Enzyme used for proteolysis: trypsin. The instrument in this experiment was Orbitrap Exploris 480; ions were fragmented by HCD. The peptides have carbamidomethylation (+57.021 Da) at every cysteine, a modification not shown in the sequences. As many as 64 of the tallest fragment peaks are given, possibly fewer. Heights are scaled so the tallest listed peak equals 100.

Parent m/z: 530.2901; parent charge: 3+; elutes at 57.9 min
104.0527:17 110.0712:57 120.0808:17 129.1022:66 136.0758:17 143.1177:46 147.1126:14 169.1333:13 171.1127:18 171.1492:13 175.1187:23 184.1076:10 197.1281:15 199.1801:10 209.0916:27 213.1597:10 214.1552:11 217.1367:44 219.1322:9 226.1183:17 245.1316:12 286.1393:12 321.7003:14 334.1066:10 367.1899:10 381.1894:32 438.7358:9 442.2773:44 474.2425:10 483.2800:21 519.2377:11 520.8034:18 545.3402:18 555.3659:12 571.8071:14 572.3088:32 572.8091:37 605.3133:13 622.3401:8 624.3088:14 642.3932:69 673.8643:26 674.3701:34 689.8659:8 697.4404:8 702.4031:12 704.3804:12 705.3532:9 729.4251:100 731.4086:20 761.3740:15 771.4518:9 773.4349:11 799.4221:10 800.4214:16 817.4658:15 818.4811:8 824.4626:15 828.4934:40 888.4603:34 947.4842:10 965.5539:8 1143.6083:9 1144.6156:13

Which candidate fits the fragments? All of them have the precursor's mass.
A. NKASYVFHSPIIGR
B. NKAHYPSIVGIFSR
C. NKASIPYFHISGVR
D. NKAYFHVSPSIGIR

Result: D, NKAYFHVSPSIGIR. The b and y ions that match come to 7 for A, 2 for B, 2 for C and 13 for D.

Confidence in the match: firm
Peak labels:
110.07 imm H
120.08 imm F
136.08 imm Y
175.12 y1
226.12 b2-NH3
321.70 y6++
381.19 b6++
474.24 b8++
483.28 y9++
519.24 internal AYFH
545.34 y5
624.31 b5
642.39 y6
673.86 y12++
674.37 y12++ isotope
729.43 y7
761.37 b6
828.49 y8
965.55 y9
Looks chimeric with: AVDAM[Oxidation]IPIGR [z=2] - b2 171.11, b3 286.14, y4 442.28, y7 773.43, y8 888.46